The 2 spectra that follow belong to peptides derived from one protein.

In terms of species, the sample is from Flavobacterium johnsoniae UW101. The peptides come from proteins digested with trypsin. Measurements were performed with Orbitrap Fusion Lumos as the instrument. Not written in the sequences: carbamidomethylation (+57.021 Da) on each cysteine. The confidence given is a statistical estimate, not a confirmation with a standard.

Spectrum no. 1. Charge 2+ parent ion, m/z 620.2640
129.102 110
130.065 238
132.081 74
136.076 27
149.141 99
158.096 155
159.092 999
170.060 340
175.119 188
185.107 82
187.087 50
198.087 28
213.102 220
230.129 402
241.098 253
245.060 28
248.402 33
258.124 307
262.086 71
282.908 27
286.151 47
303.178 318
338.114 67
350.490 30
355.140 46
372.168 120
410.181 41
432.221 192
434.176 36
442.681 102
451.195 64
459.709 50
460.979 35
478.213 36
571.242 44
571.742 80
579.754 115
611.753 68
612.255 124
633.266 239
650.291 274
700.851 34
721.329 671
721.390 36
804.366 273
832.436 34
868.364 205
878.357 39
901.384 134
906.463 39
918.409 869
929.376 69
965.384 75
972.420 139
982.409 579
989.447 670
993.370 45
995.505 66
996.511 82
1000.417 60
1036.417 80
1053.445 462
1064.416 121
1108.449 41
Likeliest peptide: WANM[+15.9949]AW[+31.9898]EQR (prob. 0.90)
Marked peaks:
m/z 159.092: W immonium
m/z 175.119: y1
m/z 230.129: a2
m/z 258.124: b2
m/z 262.086: int(NM[+15.9949])
m/z 286.151: y2-NH3
m/z 303.178: y2
m/z 355.140: b3-NH3
m/z 372.168: b3
m/z 432.221: y3
m/z 611.753: parent-NH3++
m/z 633.266: y4-NH3
m/z 650.291: y4
m/z 721.329: y5
m/z 804.366: y6-CH4SO
m/z 868.364: y6
m/z 918.409: y7-CH4SO
m/z 965.384: y7-NH3
m/z 982.409: y7
m/z 989.447: y8-CH4SO
m/z 1036.417: y8-NH3
m/z 1053.445: y8

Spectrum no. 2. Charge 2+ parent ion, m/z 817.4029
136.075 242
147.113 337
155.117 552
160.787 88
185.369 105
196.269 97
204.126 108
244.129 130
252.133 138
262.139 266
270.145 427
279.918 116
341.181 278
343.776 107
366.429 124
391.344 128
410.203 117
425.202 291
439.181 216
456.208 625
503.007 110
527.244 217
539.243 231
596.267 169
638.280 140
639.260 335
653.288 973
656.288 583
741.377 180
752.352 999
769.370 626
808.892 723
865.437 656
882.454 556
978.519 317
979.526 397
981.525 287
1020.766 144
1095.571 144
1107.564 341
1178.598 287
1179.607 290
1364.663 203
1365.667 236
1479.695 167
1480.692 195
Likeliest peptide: [+26.0157]-KDADAEIIVGGNYDK (prob. 0.90)
Marked peaks:
m/z 136.075: Y immonium
m/z 147.113: y1
m/z 155.117: b1
m/z 244.129: y2-H2O
m/z 252.133: b2-H2O
m/z 262.139: y2
m/z 270.145: b2
m/z 341.181: b3
m/z 425.202: y3
m/z 439.181: b4-NH3
m/z 456.208: b4
m/z 527.244: b5
m/z 539.243: y4
m/z 596.267: y5
m/z 638.280: b6-H2O
m/z 639.260: b6-NH3
m/z 653.288: y6
m/z 656.288: b6
m/z 741.377: a7
m/z 752.352: y7
m/z 769.370: b7
m/z 808.892: parent-NH3++
m/z 865.437: y8
m/z 882.454: b8
m/z 978.519: y9
m/z 981.525: b9
m/z 1095.571: b11
m/z 1107.564: y10
m/z 1178.598: y11
m/z 1179.607: y11 isotope
m/z 1364.663: y13
m/z 1365.667: y13 isotope
m/z 1479.695: y14
m/z 1480.692: y14 isotope

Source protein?
L-glutamate gamma-semialdehyde dehydrogenase (Fjoh_1753, A5FJ30).

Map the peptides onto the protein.
WANMAWEQR (95-103), KDADAEIIVGGNYDK (387-401).

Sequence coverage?
The sequence coverage is 24 of 541 residues, equal to 4%.